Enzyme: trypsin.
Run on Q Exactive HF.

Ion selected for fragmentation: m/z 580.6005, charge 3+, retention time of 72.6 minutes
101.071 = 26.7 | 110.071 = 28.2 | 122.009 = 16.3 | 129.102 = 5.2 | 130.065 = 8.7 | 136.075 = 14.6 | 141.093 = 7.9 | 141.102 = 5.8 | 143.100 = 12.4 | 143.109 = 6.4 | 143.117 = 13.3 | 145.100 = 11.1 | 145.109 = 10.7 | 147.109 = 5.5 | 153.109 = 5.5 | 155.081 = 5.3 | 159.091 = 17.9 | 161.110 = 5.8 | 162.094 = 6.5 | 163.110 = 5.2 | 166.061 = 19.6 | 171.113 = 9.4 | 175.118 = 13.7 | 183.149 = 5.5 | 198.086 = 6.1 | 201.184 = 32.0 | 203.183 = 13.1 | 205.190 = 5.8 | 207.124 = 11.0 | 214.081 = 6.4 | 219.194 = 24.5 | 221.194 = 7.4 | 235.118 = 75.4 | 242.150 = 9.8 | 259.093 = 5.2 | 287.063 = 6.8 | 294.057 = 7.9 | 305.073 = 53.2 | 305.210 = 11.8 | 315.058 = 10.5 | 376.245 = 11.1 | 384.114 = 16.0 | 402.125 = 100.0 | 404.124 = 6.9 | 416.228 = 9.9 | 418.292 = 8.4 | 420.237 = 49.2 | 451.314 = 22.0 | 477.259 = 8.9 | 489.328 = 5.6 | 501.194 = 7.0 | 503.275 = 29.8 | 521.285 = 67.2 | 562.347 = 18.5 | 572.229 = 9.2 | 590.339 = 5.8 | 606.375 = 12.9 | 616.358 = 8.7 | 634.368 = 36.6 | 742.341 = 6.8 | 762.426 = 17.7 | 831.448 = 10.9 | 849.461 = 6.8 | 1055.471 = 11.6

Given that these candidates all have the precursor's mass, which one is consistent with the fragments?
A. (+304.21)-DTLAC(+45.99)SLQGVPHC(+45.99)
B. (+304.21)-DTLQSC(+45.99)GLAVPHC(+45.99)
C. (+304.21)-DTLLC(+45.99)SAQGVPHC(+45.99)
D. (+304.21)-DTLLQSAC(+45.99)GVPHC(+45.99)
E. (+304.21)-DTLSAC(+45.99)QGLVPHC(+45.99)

Candidate B, (+304.21)-DTLQSC(+45.99)GLAVPHC(+45.99).

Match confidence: confident, 99%
Explained peaks:
- 305.073: y2+
- 402.125: y3+
- 501.194: y4+
- 572.229: y5+
- 742.341: y7+
- 420.237: b1+
- 521.285: b2+
- 634.368: b3+
- 762.426: b4+
- 849.461: b5+
- 1055.471: b7+
- 287.063: y2-H2O+
- 384.114: y3-H2O+
- 503.275: b2-H2O+
- 616.358: b3-H2O+
- 831.448: b5-H2O+
- 606.375: a3+
- 143.117: int(GL-CO)
- 171.113: int(GL)
- 207.124: int(PH-CO)
- 235.118: int(PH)
- 242.150: int(LQ)
- 294.057: int(SC(+45.99)G)
- 101.071: Q immonium
- 110.071: H immonium
- 305.210: intact tag